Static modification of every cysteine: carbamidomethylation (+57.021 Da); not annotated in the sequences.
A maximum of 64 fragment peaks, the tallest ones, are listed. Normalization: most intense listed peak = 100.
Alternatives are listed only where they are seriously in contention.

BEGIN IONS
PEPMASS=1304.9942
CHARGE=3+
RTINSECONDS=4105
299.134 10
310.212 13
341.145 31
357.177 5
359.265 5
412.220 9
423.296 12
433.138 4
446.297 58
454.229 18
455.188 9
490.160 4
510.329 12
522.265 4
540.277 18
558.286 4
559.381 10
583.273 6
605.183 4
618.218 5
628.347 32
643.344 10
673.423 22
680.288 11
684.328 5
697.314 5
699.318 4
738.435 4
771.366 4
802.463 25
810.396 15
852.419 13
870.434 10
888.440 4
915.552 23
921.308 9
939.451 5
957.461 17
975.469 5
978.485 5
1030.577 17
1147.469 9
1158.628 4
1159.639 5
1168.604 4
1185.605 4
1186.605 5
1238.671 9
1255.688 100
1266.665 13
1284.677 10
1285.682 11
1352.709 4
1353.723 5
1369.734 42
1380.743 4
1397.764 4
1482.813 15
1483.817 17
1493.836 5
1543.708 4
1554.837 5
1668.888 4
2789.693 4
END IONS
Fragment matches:
ion	m/z
b4-H2O	299.134
int(PLV)	310.212
int(PQD)	341.145
int(QDI)	357.177
y3	359.265
b5-H2O	412.220
int(PLVL)	423.296
int(DGME)	433.138
y4	446.297
int(PQDI)	454.229
int(NPQD)	455.188
b7-H2O	540.277
b7	558.286
y5	559.381
int(PQDIE)	583.273
y11++	628.347
y6	673.423
b9-H2O	684.328
int(PQDIEN)	697.314
b10-H2O	771.366
y7	802.463
b11-H2O	870.434
b11	888.440
y8	915.552
b12-H2O	957.461
b12	975.469
y9	1030.577
y10	1158.628
y10 13C	1159.639
b14	1185.605
b14 13C	1186.605
y11-NH3	1238.671
y11	1255.688
b15-H2O	1266.665
b15	1284.677
b15 13C	1285.682
y12-NH3	1352.709
y12-NH3 13C	1353.723
y12	1369.734
b16	1397.764
y13	1482.813
y13 13C	1483.817
Suggested sequence: GTGTIGAGSSVSPLVLIDGMEGDMNALNPQDIENISVLK
Assignment confidence: very likely
Mods: none
Elemental formula: C166H278N44O60S2
Theoretical neutral mass: 3911.9496 Da
Explained intensity: 81%
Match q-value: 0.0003
Measured neutral mass: 3911.961 Da
Stretches of unproven order: G1-A7, G8-V11, P13-L14, I17-A26, V37-K39

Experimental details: Protease for the digest: trypsin. Tandem mass spectra were obtained on Q Exactive by means of HCD fragmentation.